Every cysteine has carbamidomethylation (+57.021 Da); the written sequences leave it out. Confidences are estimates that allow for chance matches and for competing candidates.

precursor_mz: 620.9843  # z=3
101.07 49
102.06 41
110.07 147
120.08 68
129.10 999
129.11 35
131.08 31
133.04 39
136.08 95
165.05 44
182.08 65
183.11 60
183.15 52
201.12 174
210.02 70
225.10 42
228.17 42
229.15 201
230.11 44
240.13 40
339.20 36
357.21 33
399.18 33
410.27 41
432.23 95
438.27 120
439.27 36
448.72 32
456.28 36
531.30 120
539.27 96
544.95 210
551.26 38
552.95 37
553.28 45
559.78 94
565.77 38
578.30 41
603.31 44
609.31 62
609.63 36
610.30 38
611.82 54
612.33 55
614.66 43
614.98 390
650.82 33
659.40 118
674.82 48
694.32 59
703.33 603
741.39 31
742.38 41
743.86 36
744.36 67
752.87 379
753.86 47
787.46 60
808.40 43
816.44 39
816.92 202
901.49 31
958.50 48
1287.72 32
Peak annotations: 101.07 -> Imm-Q, 102.06 -> a1+, 129.11 -> Imm-R, 133.04 -> Imm-C(cam), 201.12 -> a2+, 228.17 -> int. VK, 339.20 -> b3-H2O+, 357.21 -> b3+, 432.23 -> y3+, 438.27 -> b4-H2O+, 456.28 -> b4+, 531.30 -> y4+, 544.95 -> y14+++, 551.26 -> y9-NH3++, 559.78 -> y9++, 614.98 -> precursor-H2O+++, 659.40 -> y5+, 674.82 -> y11++, 694.32 -> y12-H2O++, 703.33 -> y12++, 743.86 -> y13-H2O++, 744.36 -> y13-NH3++, 752.87 -> y13++, 787.46 -> y6+, 808.40 -> y14-NH3++, 816.92 -> y14++, 901.49 -> y7+
Proposed peptide: EVKVGTECGNQKVRAW
How sure: almost certain
Mods: only the fixed ones
Chemical formula: C79H129N25O25S
Theoretical neutral mass: 1859.9312 Da
Mass error: -0.1 ppm
Share of listed intensity explained: 52%
Backbone bonds with an ion: 10 of 15
Taxon: Homo sapiens

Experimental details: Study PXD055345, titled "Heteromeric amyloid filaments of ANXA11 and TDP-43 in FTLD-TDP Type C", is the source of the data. Species of origin: Homo sapiens. Sample conditions: material: prefrontal cortex, sarkosyl-insoluble filament extract; clinical group: FTLD-TDP type C; extract: sarkosyl-insoluble, chymotrypsin digest; fraction: 3. Digested with chymotrypsin. Acquired on Q Exactive Plus with HCD.